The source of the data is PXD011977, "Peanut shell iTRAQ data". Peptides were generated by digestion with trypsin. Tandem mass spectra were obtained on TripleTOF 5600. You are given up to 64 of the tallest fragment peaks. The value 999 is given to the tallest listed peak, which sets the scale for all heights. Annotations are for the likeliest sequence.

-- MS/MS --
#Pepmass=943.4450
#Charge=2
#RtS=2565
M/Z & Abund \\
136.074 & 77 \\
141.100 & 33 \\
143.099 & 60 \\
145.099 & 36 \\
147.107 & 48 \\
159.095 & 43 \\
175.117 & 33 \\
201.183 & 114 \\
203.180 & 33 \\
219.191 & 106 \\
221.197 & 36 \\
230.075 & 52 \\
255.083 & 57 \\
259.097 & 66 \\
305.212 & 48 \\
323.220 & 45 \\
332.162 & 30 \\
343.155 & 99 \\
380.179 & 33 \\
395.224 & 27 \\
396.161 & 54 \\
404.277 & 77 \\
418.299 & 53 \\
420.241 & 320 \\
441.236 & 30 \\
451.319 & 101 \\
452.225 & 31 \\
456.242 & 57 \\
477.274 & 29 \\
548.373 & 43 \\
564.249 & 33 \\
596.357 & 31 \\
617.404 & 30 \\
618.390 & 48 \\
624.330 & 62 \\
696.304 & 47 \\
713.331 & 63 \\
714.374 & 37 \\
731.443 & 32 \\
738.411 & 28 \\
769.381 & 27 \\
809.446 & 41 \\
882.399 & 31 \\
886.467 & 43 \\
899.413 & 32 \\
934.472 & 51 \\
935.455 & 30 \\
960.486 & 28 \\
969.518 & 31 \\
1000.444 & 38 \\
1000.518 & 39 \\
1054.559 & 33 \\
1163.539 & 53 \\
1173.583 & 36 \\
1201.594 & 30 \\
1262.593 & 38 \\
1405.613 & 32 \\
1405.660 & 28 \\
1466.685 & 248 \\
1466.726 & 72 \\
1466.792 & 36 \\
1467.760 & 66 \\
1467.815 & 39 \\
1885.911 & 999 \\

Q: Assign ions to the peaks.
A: y1 +R 175.117, y4 +GYG 452.225, y7 +GFG 713.331, y8 +W 899.413, y9 +T 1000.444, y10 +Y 1163.539, y11 +V 1262.593, y13 +GF 1466.685, b1 +(itraq8)-N(deam) 420.241, b3 +GF 624.330, b5 +VY 886.467, b7 +TW 1173.583, y7-NH3 696.304, y8-NH3 882.399, precursor-H2O^2 934.472, precursor 1885.911, imm Y 136.074, intact tag 305.212

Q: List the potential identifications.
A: (itraq8)-N(deam)GFVYTWGFGGYGR
Confidence in the match: 0.99

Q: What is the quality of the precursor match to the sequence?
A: The error is -18.4 ppm, given a calculated m/z of 943.4624.

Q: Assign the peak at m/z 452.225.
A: m/z 452.225 is assigned as y4, that is, the last 4 residues (GYGR), charge 1+.

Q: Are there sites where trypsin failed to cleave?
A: Count: 0.

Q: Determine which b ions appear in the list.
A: b1, b3, b5 and b7.